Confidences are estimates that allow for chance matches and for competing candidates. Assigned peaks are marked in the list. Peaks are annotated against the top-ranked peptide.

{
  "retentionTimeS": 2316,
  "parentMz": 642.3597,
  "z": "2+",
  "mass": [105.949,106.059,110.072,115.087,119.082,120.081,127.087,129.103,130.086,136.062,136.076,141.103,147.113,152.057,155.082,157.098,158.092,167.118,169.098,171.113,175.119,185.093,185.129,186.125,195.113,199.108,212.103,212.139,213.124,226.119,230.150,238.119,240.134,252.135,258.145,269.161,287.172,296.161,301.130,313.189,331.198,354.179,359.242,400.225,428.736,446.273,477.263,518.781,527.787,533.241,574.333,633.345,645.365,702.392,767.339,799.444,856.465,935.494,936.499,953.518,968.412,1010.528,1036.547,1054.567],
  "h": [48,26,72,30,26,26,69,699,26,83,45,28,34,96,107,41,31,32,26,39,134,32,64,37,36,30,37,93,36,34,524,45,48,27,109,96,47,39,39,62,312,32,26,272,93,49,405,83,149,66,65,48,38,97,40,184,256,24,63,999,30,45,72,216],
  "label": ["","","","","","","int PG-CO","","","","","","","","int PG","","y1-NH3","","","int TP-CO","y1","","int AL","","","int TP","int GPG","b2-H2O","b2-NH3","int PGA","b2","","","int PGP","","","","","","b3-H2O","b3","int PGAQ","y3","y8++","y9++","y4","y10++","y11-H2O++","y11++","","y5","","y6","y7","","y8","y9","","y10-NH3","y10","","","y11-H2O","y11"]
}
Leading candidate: TKTPGPGAQSALR, probability 0.99
PTMs: none; Molecular formula: C54H94N18O18; Share of listed intensity explained: 69%; Protein match: Small ribosomal subunit protein uS11 (RPS14, P62263); Position in protein: 105-117; Species: Homo sapiens; Observed mass: 1282.705 Da; Order not fixed by the main ion series: T1-K2, A11-L12

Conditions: The study covers Escherichia coli and Homo sapiens. The study presents Orthogonal Organic Phase Separation (OOPS), a method that enriches RNA-binding proteins from the interface of an acid guanidinium-phenol-chloroform extraction, for proteomics. It is applied to human cell lines and E. coli, including UV-crosslinked versus non-crosslinked samples and a cell-cycle arrest model. The sample: strain: HEK-293; material: cells; method: Q Exactive, data-dependent HCD, unlabeled. The digestion used trypsin. The data were collected using HCD fragmentation.